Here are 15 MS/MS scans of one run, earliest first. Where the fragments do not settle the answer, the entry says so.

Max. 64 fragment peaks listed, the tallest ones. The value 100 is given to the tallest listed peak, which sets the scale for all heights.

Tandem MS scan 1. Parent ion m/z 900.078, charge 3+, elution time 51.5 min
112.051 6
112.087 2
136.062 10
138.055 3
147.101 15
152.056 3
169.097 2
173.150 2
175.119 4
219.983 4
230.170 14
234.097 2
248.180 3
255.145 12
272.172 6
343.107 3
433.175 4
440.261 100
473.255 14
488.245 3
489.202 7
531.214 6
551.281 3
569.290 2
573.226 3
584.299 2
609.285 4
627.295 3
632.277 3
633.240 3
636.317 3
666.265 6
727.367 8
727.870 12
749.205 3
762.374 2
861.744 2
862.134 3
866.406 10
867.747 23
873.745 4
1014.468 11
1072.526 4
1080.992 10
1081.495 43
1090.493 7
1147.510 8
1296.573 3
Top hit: (+229.16)-GADYTEPDS(+79.97)PREPPGGAHDPAPR
Probability: 0.90
Not ruled out: none
Protein's organism: Mus musculus; Neutral mass: 2697.212 Da; Residues whose order the peaks leave open: G1-D3, T5-E6, P7-S9, P10-D19, P20-A21
Assigned peaks: 440.261 -> y4, 473.255 -> b3, 230.170 -> intact tag, 255.145 -> y2-NH3, 727.870 -> y14++ iso1, 866.406 -> b6, 1080.992 -> b19-H3PO4++, 1147.510 -> b9-H3PO4, 727.367 -> y14++, 272.172 -> y2, 175.119 -> y1, 636.317 -> b4, 633.240 -> int(PDS(+79.97)PR), 169.097 -> int(PA), 112.087 -> Imm-R-NH3

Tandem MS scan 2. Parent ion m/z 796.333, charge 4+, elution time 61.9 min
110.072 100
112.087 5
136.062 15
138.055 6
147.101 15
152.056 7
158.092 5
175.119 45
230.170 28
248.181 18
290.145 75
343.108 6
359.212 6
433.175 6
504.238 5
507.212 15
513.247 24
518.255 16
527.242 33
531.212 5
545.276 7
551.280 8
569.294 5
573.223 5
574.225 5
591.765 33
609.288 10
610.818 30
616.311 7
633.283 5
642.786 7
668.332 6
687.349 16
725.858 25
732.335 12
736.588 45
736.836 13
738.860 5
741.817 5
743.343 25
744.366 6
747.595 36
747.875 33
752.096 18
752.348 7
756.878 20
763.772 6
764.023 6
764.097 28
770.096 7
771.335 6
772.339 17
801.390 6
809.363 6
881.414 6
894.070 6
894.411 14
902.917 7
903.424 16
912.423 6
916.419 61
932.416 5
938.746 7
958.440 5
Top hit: (+229.16)-EGEAAGGDHETES(+79.97)TS(+79.97)DK(+229.16)ETDIDDR
Probability: 0.25
Not ruled out: (+229.16)-EGEAAGGDHET(+79.97)ES(+79.97)TSDK(+229.16)ETDIDDR [0.20]; (+229.16)-EGEAAGGDHET(+79.97)ESTS(+79.97)DK(+229.16)ETDIDDR [0.15]; (+229.16)-EGEAAGGDHETES(+79.97)T(+79.97)SDK(+229.16)ETDIDDR [0.15]; anything else [0.25]
Same sequence; the site is what is uncertain.
Neutral mass: 3181.303 Da
Assigned peaks (top candidate): 110.072 -> Imm-H, 290.145 -> y2, 916.419 -> b8, 175.119 -> y1, 591.765 -> b10++, 527.242 -> b9++, 610.818 -> y8++, 230.170 -> intact tag, 518.255 -> y4, 687.349 -> b5, 616.311 -> b4, 545.276 -> b3, 359.212 -> b1, 801.390 -> b7, 744.366 -> b6, 668.332 -> y9++, 633.283 -> y5, 112.087 -> Imm-R-NH3, 158.092 -> y1-NH3

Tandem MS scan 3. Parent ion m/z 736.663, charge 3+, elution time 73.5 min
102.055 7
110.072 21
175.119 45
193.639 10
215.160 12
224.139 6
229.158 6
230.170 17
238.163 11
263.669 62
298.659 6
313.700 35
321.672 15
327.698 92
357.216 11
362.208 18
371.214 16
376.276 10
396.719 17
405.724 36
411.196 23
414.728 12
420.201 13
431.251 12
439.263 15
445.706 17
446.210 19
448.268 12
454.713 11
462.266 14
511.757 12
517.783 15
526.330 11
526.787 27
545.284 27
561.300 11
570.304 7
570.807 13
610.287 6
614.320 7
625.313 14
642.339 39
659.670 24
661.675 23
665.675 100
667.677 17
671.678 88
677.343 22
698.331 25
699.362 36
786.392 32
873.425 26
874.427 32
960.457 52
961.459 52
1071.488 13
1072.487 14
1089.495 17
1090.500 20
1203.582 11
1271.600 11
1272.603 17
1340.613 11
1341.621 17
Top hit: (+229.16)-RAS(+79.97)QSS(+79.97)LESSSGPPC(+57.02)IR
Probability: 0.90
Not ruled out: (+229.16)-RAS(+79.97)QS(+79.97)SLESSSGPPC(+57.02)IR [0.05]
Same sequence; the site is what is uncertain.
Protein's organism: Mus musculus; Neutral mass: 2206.967 Da; Residues whose order the peaks leave open: S3-S5, S6-L7, P14-I16
Assigned peaks (top candidate): 327.698 -> b4-H3PO4++, 263.669 -> b3-H3PO4++, 961.459 -> y9 iso1, 960.457 -> y9, 175.119 -> y1, 642.339 -> y5, 699.362 -> y6, 786.392 -> y7, 545.284 -> y4, 873.425 -> y8, 411.196 -> b5-H2O++, 1090.500 -> y10 iso1, 230.170 -> intact tag, 1089.495 -> y10, 1272.603 -> y12-H3PO4 iso1, 371.214 -> b5-H3PO4++, 321.672 -> y5++, 1072.487 -> y10-H2O iso1, 625.313 -> y5-NH3, 420.201 -> b5++, 1071.488 -> y10-H2O, 454.713 -> b6-H3PO4++, 1271.600 -> y12-H3PO4, 526.330 -> b3-H3PO4, 193.639 -> b1++, 102.055 -> Imm-E, 229.158 -> b2++

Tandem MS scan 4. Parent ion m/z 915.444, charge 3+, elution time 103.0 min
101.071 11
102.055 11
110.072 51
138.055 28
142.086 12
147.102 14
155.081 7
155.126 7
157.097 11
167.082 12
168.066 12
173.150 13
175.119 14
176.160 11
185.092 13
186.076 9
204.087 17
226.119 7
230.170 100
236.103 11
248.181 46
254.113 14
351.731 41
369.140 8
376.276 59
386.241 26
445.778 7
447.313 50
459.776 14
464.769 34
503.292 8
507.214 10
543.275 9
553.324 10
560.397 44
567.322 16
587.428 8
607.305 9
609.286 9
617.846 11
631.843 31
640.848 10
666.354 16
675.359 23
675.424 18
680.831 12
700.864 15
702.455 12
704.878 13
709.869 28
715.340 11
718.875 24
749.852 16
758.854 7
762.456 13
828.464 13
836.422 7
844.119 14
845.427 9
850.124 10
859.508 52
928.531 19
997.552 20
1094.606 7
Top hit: (+229.16)-K(+229.16)DS(+79.97)FSQESSPSS(+79.97)PSDLAK(+229.16)
Probability: 0.95
Not ruled out: none
Protein's organism: Mus musculus; Neutral mass: 2743.310 Da; Residues whose order the peaks leave open: S3-E7, S8-S12
Assigned peaks: 230.170 -> intact tag, 376.276 -> y1, 859.508 -> y6, 447.313 -> y2, 560.397 -> y3, 351.731 -> b2++, 464.769 -> y7-H3PO4++, 631.843 -> b7-H3PO4++, 386.241 -> b3-H3PO4++, 718.875 -> b9-H3PO4++, 675.359 -> b8-H3PO4++, 928.531 -> y7-H3PO4, 675.424 -> y4, 567.322 -> b6-H3PO4++, 459.776 -> b4-H3PO4++, 185.092 -> int(SP), 762.456 -> y5, 680.831 -> b7++, 167.082 -> int(SP-H2O), 702.455 -> b2, 157.097 -> int(SP-CO), 102.055 -> Imm-E, 101.071 -> Imm-Q, 715.340 -> b8-H2O++, 543.275 -> b5-H2O++, 607.305 -> b6-H2O++, 503.292 -> b5-H3PO4++, 587.428 -> b1, 758.854 -> b9-H2O++

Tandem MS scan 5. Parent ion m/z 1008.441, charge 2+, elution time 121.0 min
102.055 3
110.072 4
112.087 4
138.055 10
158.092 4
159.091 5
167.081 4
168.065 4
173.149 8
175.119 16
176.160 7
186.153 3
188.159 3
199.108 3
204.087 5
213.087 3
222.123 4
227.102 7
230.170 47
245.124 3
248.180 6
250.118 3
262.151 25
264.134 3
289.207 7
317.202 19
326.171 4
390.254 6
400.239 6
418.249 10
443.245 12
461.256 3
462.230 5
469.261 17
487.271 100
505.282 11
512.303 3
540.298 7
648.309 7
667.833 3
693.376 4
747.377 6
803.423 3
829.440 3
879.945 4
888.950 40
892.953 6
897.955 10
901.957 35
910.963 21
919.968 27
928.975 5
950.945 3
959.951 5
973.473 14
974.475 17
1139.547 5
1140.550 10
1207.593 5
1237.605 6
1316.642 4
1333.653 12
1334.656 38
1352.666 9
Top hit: (+229.16)-STS(+79.97)PPPS(+79.97)PEVWAESR
Probability: 0.98
Not ruled out: none
Protein's organism: Mus musculus; Neutral mass: 2014.867 Da; Residues whose order the peaks leave open: S3-S7, P8-E9, A12-E13
Assigned peaks: 487.271 -> b3-H3PO4, 230.170 -> intact tag, 262.151 -> y2, 317.202 -> b1, 974.475 -> y8 iso1, 175.119 -> y1, 973.473 -> y8, 1333.653 -> y12-H3PO4, 418.249 -> b2, 289.207 -> a1, 648.309 -> y5, 747.377 -> y6, 400.239 -> b2-H2O, 390.254 -> a2, 462.230 -> y4, 1139.547 -> y10-H3PO4, 159.091 -> Imm-W, 112.087 -> Imm-R-NH3, 158.092 -> y1-NH3, 326.171 -> int(PEV), 245.124 -> y2-NH3, 102.055 -> Imm-E

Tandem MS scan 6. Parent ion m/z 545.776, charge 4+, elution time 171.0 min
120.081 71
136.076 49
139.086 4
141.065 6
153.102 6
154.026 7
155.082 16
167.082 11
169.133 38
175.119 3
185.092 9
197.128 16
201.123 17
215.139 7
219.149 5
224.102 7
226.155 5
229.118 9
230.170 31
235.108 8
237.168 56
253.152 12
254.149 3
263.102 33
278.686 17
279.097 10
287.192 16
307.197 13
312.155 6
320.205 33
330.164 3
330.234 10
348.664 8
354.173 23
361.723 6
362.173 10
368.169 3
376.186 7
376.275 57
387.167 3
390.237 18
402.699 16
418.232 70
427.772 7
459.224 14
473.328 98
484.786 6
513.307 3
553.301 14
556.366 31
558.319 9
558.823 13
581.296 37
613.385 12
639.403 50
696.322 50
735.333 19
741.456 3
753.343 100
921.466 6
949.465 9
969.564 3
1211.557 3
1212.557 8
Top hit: (+229.16)-GMYDGPVFDLTTT(+79.97)PK(+229.16)
Probability: 0.95
Not ruled out: none
Protein's organism: Mus musculus; Neutral mass: 2179.075 Da; Residues whose order the peaks leave open: P6-V7, F8-D9, L10-T13
Assigned peaks: 753.343 -> b5, 473.328 -> y2, 120.081 -> Imm-F, 418.232 -> b2, 376.275 -> y1, 237.168 -> y2++, 696.322 -> b4, 136.076 -> Imm-Y, 169.133 -> int(PV-CO), 581.296 -> b3, 263.102 -> int(FD), 556.366 -> y3-H3PO4, 230.170 -> intact tag, 735.333 -> b5-H2O, 390.237 -> a2, 278.686 -> y3-H3PO4++, 201.123 -> int(DL-CO), 197.128 -> int(PV), 287.192 -> b1, 155.082 -> int(GP), 459.224 -> int(PVFD), 553.301 -> a3, 362.173 -> int(VFD), 279.097 -> int(YD), 229.118 -> int(DL), 949.465 -> b7, 235.108 -> int(FD-CO), 215.139 -> int(LT), 376.186 -> int(FDL), 921.466 -> a7, 312.155 -> int(DLT-H2O), 254.149 -> int(GPV), 330.164 -> int(DLT), 1211.557 -> b9

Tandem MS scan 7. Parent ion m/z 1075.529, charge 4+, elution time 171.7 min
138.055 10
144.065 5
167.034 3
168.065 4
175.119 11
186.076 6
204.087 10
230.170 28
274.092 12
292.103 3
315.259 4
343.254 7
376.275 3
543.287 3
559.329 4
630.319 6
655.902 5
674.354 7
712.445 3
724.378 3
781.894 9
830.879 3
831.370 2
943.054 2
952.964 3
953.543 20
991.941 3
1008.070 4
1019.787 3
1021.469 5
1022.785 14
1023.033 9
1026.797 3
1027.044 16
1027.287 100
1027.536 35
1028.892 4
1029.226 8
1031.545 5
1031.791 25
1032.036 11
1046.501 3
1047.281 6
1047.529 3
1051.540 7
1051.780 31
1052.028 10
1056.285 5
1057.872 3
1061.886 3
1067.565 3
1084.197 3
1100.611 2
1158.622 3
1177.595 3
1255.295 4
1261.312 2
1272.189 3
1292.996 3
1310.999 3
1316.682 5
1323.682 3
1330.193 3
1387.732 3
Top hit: (+229.16)-ISENY(+79.97)SDK(+229.16)S(+79.97)DVENADESSSSILK(+229.16)PLISPAAER
Probability: 0.25
Not ruled out: (+229.16)-ISENY(+79.97)S(+79.97)DK(+229.16)SDVENADESSSSILK(+229.16)PLISPAAER [0.20]; (+229.16)-ISENYS(+79.97)DK(+229.16)S(+79.97)DVENADESSSSILK(+229.16)PLISPAAER [0.15]; anything else [0.40]
Same sequence; the site is what is uncertain.
Neutral mass: 4298.087 Da
Assigned peaks (top candidate): 230.170 -> intact tag, 953.543 -> y9, 175.119 -> y1, 343.254 -> b1, 630.319 -> y6, 655.902 -> y10++, 315.259 -> a1, 559.329 -> b3, 543.287 -> y5, 712.445 -> y11++, 1100.611 -> y19++, 943.054 -> y16++

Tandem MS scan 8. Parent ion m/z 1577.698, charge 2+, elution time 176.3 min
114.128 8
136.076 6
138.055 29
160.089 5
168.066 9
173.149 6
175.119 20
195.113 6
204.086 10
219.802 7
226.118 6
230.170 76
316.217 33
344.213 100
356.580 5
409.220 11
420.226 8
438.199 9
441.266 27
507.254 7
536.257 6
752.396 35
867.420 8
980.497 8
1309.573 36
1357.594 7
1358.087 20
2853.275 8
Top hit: (+229.16)-NPPPQDY(+79.97)ESDDESYEVLDLTEYAR
Probability: 0.30
Not ruled out: (+229.16)-NPPPQDYES(+79.97)DDESYEVLDLTEYAR [0.25]; (+229.16)-NPPPQDYESDDES(+79.97)YEVLDLTEYAR [0.20]; (+229.16)-NPPPQDYESDDESY(+79.97)EVLDLTEYAR [0.10]
Same sequence; the site is what is uncertain.
Protein's organism: Mus musculus; Neutral mass: 3153.381 Da
Assigned peaks (top candidate): 344.213 -> b1, 230.170 -> intact tag, 752.396 -> y6, 316.217 -> a1, 441.266 -> b2, 175.119 -> y1, 409.220 -> y3, 438.199 -> int(PPQD), 867.420 -> y7, 980.497 -> y8, 420.226 -> int(PPPQ), 136.076 -> Imm-Y, 195.113 -> int(PP), 226.118 -> int(PQ)

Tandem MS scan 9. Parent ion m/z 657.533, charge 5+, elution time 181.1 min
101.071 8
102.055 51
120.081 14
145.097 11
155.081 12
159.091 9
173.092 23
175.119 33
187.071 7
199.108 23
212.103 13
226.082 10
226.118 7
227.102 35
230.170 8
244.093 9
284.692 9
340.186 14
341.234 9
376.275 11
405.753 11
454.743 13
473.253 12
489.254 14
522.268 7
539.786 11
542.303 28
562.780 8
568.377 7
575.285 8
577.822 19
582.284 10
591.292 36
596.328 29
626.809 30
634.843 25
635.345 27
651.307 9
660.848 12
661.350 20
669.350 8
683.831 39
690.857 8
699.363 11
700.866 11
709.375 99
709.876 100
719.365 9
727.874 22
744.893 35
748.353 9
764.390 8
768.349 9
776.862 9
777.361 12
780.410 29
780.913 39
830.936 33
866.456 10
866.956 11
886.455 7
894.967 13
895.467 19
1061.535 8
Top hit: (+229.16)-RLS(+79.97)LESEGANEGATAAPELSALEEAFRR
Probability: 0.99
Not ruled out: none
Protein's organism: Mus musculus; Neutral mass: 3282.629 Da; Residues whose order the peaks leave open: R1-E5, S6-E7, S20-R27
Assigned peaks: 709.876 -> y12++ iso1, 709.375 -> y12++, 102.055 -> Imm-E, 683.831 -> b10++, 780.913 -> y14++ iso1, 591.292 -> b8++, 227.102 -> int(PE), 744.893 -> y13++, 175.119 -> y1, 830.936 -> y15++, 626.809 -> b9++, 780.410 -> y14++, 596.328 -> y10++, 542.303 -> b8-H3PO4++, 635.345 -> b10-H3PO4++ iso1, 634.843 -> b10-H3PO4++, 173.092 -> int(AT), 199.108 -> int(PE-CO), 727.874 -> b12-H3PO4++, 895.467 -> y17++ iso1, 577.822 -> b9-H3PO4++, 120.081 -> Imm-F, 340.186 -> int(PEL), 489.254 -> b6-H2O++, 454.743 -> b5++, 894.967 -> y17++, 155.081 -> int(AT-H2O), 660.848 -> y11++, 777.361 -> b12++ iso1, 473.253 -> y12+++, 699.363 -> b11-H3PO4++, 866.956 -> y16++ iso1, 539.786 -> y9++, 700.866 -> y12-NH3++, 405.753 -> b5-H3PO4++, 145.097 -> int(AT-CO), 582.284 -> b8-H2O++, 866.456 -> y16++, 226.082 -> int(NE-H2O), 244.093 -> int(NE), 776.862 -> b12++, 284.692 -> b3-H3PO4++, 341.234 -> b4-H3PO4++, 748.353 -> b11++, 768.349 -> b12-NH3++, 1061.535 -> y9-NH3, 562.780 -> b7++, 230.170 -> intact tag, 568.377 -> b3-H3PO4, 886.455 -> y17-NH3++, 187.071 -> int(EG)

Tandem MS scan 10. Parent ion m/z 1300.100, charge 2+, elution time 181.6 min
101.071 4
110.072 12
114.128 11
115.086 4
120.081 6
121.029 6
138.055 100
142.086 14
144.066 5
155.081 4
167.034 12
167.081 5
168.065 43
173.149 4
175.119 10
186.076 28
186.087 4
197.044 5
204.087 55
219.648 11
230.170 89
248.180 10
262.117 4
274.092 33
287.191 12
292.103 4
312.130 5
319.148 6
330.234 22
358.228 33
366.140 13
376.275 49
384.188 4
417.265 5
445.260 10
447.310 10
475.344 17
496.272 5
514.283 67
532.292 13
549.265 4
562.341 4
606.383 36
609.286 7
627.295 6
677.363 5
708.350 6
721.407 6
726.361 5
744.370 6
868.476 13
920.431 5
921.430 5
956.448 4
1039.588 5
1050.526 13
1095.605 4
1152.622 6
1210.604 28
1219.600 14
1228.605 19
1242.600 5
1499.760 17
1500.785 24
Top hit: (+229.16)-GASSPDM(+15.99)EPS(+79.97)YGGGLFDMVK(+229.16)
Probability: 0.75
Not ruled out: (+229.16)-GASSPDM(+15.99)EPSY(+79.97)GGGLFDMVK(+229.16) [0.15]; (+229.16)-GASS(+79.97)PDM(+15.99)EPSYGGGLFDMVK(+229.16) [0.10]
Same sequence; the site is what is uncertain.
Protein's organism: Mus musculus; Neutral mass: 2598.185 Da
Assigned peaks (top candidate): 230.170 -> intact tag, 514.283 -> b4-H2O, 376.275 -> y1, 606.383 -> y3, 358.228 -> b2, 330.234 -> a2, 475.344 -> y2, 532.292 -> b4, 868.476 -> y5, 287.191 -> b1, 445.260 -> b3, 721.407 -> y4, 1152.622 -> y9, 120.081 -> Imm-F, 744.370 -> b6, 417.265 -> a3, 726.361 -> b6-H2O, 1095.605 -> y8, 956.448 -> b8-CH4SO

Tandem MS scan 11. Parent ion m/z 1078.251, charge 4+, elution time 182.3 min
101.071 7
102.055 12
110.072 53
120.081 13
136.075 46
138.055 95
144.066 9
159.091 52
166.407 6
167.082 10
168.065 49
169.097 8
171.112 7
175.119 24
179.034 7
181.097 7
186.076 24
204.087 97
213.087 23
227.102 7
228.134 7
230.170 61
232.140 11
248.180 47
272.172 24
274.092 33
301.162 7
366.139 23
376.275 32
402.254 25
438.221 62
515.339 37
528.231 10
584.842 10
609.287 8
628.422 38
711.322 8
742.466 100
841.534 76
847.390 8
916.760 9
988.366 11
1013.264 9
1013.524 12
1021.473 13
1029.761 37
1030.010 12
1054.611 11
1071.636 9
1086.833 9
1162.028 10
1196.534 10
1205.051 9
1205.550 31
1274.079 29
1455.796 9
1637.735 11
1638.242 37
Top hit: (+229.16)-ATLLNVPDLSDSIHS(+79.97)ANASERDDISEIQSLASDHS(+79.97)GR
Probability: 0.15
Not ruled out: (+229.16)-ATLLNVPDLSDSIHSANAS(+79.97)ERDDISEIQSLASDHS(+79.97)GR [0.15]; (+229.16)-ATLLNVPDLSDSIHSANASERDDISEIQS(+79.97)LASDHS(+79.97)GR [0.15]; (+229.16)-ATLLNVPDLSDSIHSANASERDDIS(+79.97)EIQSLASDHS(+79.97)GR [0.15]; anything else [0.40]
Same sequence; the site is what is uncertain.
Neutral mass: 4308.975 Da
Assigned peaks (top candidate): 742.466 -> b5, 841.534 -> b6, 438.221 -> y4-H3PO4, 230.170 -> intact tag, 110.072 -> Imm-H, 628.422 -> b4, 515.339 -> b3, 402.254 -> b2, 175.119 -> y1, 102.055 -> Imm-E, 232.140 -> y2, 528.231 -> int(PDLSD), 1455.796 -> b12, 711.322 -> y7-H3PO4, 101.071 -> Imm-Q, 301.162 -> y3-H3PO4

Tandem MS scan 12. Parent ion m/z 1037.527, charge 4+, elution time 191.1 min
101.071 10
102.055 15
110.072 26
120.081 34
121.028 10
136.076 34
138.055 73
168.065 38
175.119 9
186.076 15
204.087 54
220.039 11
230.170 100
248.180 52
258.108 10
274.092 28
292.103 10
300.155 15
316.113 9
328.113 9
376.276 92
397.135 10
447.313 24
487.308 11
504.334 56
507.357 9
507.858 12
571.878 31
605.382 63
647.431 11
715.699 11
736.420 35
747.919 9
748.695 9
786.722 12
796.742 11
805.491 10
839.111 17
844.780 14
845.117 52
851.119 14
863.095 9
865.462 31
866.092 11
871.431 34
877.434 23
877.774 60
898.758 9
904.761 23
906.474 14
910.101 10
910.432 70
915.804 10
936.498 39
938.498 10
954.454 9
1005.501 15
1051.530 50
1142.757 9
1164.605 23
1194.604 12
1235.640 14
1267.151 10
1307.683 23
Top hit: (+229.16)-K(+229.16)K(+229.16)S(+79.97)EPSS(+79.97)PDHGSSAIEQDLAALDAEMTQK(+229.16)
Probability: 0.55
Not ruled out: (+229.16)-K(+229.16)K(+229.16)S(+79.97)EPS(+79.97)SPDHGSSAIEQDLAALDAEMTQK(+229.16) [0.15]; (+229.16)-K(+229.16)K(+229.16)S(+79.97)EPSSPDHGS(+79.97)SAIEQDLAALDAEMTQK(+229.16) [0.10]; (+229.16)-K(+229.16)K(+229.16)S(+79.97)EPSSPDHGSS(+79.97)AIEQDLAALDAEMTQK(+229.16) [0.10]
Same sequence; the site is what is uncertain.
Neutral mass: 4146.079 Da
Assigned peaks (top candidate): 230.170 -> intact tag, 376.276 -> y1, 605.382 -> y3, 504.334 -> y2, 1051.530 -> y7, 936.498 -> y6, 736.420 -> y4, 571.878 -> b4-H3PO4++, 865.462 -> y5, 110.072 -> Imm-H, 1164.605 -> y8, 300.155 -> int(DLA), 102.055 -> Imm-E, 1235.640 -> y9, 487.308 -> y2-NH3, 910.101 -> b18+++, 101.071 -> Imm-Q, 1142.757 -> b4-H3PO4, 316.113 -> int(DAE), 507.357 -> b3-H3PO4++

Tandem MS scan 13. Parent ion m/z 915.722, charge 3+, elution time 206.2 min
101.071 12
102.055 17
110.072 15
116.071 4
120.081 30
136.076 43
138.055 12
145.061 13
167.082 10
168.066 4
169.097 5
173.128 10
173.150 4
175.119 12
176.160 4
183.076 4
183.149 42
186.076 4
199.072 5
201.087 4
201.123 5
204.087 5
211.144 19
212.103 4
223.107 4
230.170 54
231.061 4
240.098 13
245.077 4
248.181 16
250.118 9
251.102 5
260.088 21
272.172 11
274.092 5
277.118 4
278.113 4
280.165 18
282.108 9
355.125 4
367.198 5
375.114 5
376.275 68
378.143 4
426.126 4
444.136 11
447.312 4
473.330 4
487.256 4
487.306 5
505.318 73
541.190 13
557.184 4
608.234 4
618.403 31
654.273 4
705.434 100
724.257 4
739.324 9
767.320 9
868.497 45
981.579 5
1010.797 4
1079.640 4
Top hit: (+42.01)-ASGDDS(+79.97)PIFEDDES(+79.97)PLYSLEK(+229.16)
Probability: 0.85
Not ruled out: anything else [0.15]
Protein's organism: Mus musculus; Neutral mass: 2744.144 Da; Residues whose order the peaks leave open: A1-S2, G3-P15
Assigned peaks: 705.434 -> y4, 505.318 -> y2, 376.275 -> y1, 230.170 -> intact tag, 868.497 -> y5, 136.076 -> Imm-Y, 183.149 -> int(PI-CO), 618.403 -> y3, 120.081 -> Imm-F, 260.088 -> int(SGD), 211.144 -> int(PI), 102.055 -> Imm-E, 240.098 -> b3-H2O, 145.061 -> int(SG), 173.128 -> int(SL-CO), 767.320 -> b8-H3PO4, 201.123 -> int(SL), 375.114 -> int(SGDD), 487.306 -> y2-H2O, 981.579 -> y6, 251.102 -> int(YS), 231.061 -> int(DD), 557.184 -> b6-H3PO4, 487.256 -> int(PIFE), 201.087 -> b2, 355.125 -> b4-H2O, 277.118 -> int(FE), 245.077 -> int(ED), 378.143 -> int(S(+79.97)PI), 223.107 -> int(YS-CO), 183.076 -> b2-H2O

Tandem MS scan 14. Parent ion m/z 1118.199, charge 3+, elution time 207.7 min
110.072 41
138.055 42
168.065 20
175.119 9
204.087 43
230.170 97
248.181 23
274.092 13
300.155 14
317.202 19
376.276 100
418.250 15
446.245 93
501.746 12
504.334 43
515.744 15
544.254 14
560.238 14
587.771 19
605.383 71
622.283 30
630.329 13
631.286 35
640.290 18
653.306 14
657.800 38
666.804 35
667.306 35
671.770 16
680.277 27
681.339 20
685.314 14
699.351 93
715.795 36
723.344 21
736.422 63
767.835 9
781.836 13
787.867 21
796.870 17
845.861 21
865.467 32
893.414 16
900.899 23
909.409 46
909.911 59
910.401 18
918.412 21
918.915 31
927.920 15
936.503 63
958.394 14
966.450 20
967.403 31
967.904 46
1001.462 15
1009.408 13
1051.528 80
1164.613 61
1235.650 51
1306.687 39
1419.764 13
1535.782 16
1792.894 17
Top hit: (+229.16)-SEPSS(+79.97)PDHGSSAIEQDLAALDAEMTQK(+229.16)
Probability: 0.98
Not ruled out: none
Neutral mass: 3351.575 Da; Residues whose order the peaks leave open: P3-S4, S5-D7, H8-E14, Q15-D16
Assigned peaks: 376.276 -> y1, 230.170 -> intact tag, 446.245 -> b2, 699.351 -> b5-H3PO4, 1051.528 -> y7, 605.383 -> y3, 736.422 -> y4, 936.503 -> y6, 1164.613 -> y8, 1235.650 -> y9, 967.904 -> b16++ iso1, 504.334 -> y2, 110.072 -> Imm-H, 1306.687 -> y10, 715.795 -> b12-H2O++, 865.467 -> y5, 967.403 -> b16++, 918.915 -> b16-H3PO4++ iso1, 680.277 -> b11-H2O++, 918.412 -> b16-H3PO4++, 845.861 -> b14++, 317.202 -> b1, 640.290 -> b11-H3PO4++, 796.870 -> b14-H3PO4++, 418.250 -> a2, 958.394 -> b16-H2O++, 300.155 -> int(DLA), 1419.764 -> y11, 1009.408 -> b7, 630.329 -> b4

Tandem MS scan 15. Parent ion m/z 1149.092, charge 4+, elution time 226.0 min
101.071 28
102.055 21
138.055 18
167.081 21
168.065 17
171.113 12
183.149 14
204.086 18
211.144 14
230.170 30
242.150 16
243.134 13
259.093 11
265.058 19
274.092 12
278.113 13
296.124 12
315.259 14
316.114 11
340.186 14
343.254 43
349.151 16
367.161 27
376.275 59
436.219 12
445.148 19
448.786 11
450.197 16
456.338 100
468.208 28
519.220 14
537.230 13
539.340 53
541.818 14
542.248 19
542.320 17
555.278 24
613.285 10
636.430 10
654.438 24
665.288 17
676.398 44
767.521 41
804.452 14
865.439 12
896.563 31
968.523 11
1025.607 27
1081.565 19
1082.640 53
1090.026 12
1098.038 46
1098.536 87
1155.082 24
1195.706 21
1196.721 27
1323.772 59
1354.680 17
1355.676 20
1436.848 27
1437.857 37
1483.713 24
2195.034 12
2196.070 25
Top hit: (+229.16)-IIPTLEEGLQLPS(+79.97)PTATSQLPLESDAVEC(+57.02)LNYQHYK(+229.16)
Probability: 0.65
Not ruled out: (+229.16)-IIPTLEEGLQLPSPTATS(+79.97)QLPLESDAVEC(+57.02)LNYQHYK(+229.16) [0.15]; (+229.16)-IIPTLEEGLQLPSPT(+79.97)ATSQLPLESDAVEC(+57.02)LNYQHYK(+229.16) [0.10]; (+229.16)-IIPTLEEGLQLPSPTAT(+79.97)SQLPLESDAVEC(+57.02)LNYQHYK(+229.16) [0.10]
Same sequence; the site is what is uncertain.
Protein's organism: Mus musculus; Neutral mass: 4592.339 Da
Assigned peaks (top candidate): 456.338 -> b2, 1098.536 -> y16++ iso1, 1323.772 -> b10, 376.275 -> y1, 539.340 -> y2, 1082.640 -> b8, 1098.038 -> y16++, 676.398 -> y3, 343.254 -> b1, 767.521 -> b5, 1437.857 -> b11 iso1, 896.563 -> b6, 230.170 -> intact tag, 101.071 -> Imm-Q, 1025.607 -> b7, 1436.848 -> b11, 654.438 -> b4, 1483.713 -> y9, 1195.706 -> b9, 102.055 -> Imm-E, 1355.676 -> y8 iso1, 1081.565 -> y6, 542.248 -> int(PLESD), 265.058 -> int(PS(+79.97)), 1354.680 -> y8, 242.150 -> int(LQ), 804.452 -> y4, 340.186 -> int(PLE), 183.149 -> int(IP-CO), 315.259 -> a1, 211.144 -> int(IP), 278.113 -> int(NY), 243.134 -> int(LE), 2195.034 -> y16, 171.113 -> int(GL), 259.093 -> int(EE), 316.114 -> int(EEG), 636.430 -> b4-H2O, 613.285 -> int(PLESDA)

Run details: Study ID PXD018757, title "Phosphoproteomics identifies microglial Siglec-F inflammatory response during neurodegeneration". Species sampled: Mus musculus. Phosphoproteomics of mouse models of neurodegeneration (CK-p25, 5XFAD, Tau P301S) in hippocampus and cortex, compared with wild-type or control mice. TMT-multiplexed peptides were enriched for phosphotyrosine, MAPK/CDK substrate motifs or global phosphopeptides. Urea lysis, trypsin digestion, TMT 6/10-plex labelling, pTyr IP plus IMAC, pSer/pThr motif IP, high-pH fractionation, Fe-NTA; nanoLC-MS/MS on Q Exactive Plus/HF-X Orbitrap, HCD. Experimental condition: method: TMT labelled, phosphopeptide enrichment, LC-MS/MS. The protease here was trypsin. Fragmentation method: HCD.